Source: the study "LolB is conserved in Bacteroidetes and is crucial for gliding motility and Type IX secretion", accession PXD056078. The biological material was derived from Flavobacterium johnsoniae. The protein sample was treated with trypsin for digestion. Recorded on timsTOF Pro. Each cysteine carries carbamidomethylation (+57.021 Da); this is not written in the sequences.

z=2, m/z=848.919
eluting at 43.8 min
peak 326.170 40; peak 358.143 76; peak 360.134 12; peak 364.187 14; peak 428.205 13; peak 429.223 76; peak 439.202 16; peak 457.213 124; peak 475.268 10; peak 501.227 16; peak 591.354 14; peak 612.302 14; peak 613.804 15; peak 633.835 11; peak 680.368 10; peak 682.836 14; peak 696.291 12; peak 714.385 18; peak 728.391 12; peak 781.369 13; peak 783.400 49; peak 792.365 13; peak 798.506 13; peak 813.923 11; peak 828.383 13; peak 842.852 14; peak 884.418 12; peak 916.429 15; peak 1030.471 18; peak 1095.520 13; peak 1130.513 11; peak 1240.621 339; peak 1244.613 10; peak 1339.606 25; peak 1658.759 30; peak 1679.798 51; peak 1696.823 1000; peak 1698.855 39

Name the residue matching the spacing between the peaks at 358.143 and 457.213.
Peak-to-peak difference 99.070; matches valine (V), residue mass 99.068.

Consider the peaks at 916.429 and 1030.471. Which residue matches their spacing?
The match is asparagine (N): gap 114.042, residue mass 114.043.

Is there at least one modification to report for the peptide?
No modification to report.

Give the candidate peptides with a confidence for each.
MPEVPLNSDFGYSIK - almost certain

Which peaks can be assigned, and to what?
326.17 internal PEV, 358.14 b3, 364.19 internal YSI, 439.20 b4-H2O, 457.21 b4, 612.30 y11-NH3 2+, 714.39 y6, 783.40 y14 2+, 916.43 y8, 1030.47 y9, 1130.51 b10, 1240.62 y11, 1696.82 prec

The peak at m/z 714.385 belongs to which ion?
m/z 714.385 is identified as y6, representing the last 6 residues (FGYSIK), charge 1+.

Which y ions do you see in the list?
y6, y8, y9, y11 and y14.

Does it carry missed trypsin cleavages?
Zero missed sites.